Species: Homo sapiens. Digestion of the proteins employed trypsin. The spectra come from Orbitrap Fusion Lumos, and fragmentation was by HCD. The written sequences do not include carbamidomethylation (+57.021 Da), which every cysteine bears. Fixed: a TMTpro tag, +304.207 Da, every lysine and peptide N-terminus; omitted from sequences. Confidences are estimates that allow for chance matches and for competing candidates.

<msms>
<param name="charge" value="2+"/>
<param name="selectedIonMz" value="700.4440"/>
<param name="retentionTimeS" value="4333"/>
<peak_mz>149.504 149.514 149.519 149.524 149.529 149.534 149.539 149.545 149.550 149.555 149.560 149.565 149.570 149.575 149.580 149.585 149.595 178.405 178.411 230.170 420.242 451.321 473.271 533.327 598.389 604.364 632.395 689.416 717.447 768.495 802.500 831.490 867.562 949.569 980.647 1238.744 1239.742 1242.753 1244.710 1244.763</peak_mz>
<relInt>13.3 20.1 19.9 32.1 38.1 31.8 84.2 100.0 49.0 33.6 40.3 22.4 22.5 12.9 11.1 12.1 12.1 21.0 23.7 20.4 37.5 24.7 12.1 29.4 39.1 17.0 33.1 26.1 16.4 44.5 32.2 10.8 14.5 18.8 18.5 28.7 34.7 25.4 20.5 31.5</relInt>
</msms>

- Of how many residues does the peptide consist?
  7 amino acid residues.

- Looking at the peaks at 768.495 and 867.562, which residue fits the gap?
  The separation is 99.067, consistent with valine (V) at residue mass 99.068.

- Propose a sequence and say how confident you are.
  {"DLVGIFK": "high"}

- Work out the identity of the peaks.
  451.321: y1, 598.389: y2, 768.495: y4, 867.562: y5, 980.647: y6, 420.242: b1, 533.327: b2, 632.395: b3, 689.416: b4, 802.500: b5, 949.569: b6

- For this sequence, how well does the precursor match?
  The computed m/z is 700.4439; the error is therefore +0.2 ppm.

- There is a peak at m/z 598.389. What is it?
  m/z 598.389 is y2: the last 2 residues (FK), charge 1+.

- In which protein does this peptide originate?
  WD repeat, SAM and U-box domain-containing protein 1 (WDSUB1, Q8N9V3), residues 348 to 354.

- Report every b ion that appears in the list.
  b1, b2, b3, b4, b5 and b6.